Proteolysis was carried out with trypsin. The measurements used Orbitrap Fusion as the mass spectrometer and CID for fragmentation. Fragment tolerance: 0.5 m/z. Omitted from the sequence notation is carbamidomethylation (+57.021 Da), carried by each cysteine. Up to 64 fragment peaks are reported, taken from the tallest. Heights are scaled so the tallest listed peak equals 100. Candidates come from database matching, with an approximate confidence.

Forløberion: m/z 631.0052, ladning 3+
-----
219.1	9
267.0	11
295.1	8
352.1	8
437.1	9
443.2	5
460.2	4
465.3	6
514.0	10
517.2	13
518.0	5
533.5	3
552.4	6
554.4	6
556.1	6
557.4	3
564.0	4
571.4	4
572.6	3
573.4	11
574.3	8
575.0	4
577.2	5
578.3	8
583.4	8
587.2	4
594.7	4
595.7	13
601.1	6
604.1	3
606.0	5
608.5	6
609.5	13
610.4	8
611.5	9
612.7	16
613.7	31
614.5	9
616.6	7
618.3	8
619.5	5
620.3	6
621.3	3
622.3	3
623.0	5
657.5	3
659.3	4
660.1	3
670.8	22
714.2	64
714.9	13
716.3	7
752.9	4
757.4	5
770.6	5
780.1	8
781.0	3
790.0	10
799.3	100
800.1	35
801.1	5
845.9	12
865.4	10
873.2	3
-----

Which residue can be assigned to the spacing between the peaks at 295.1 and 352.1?
The observed gap, 57.0, agrees with the residue mass of glycine (G), 57.0.

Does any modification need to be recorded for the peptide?
No.

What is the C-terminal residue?
Residue: arginine (R).

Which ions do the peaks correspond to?
y4 (517.2); y10^2 (578.3); y12^2 (670.8); y13^2 (714.2); y14^2 (770.6); y15^2 (799.3); b2 (295.1); b3 (352.1); b8 (865.4); y15-H2O^2 (790.0); a2 (267.0); a4 (437.1); y9^2 or y14^3 (514.0)

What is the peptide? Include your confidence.
YMGLSANQPIGEIKVDR
Probability: 0.99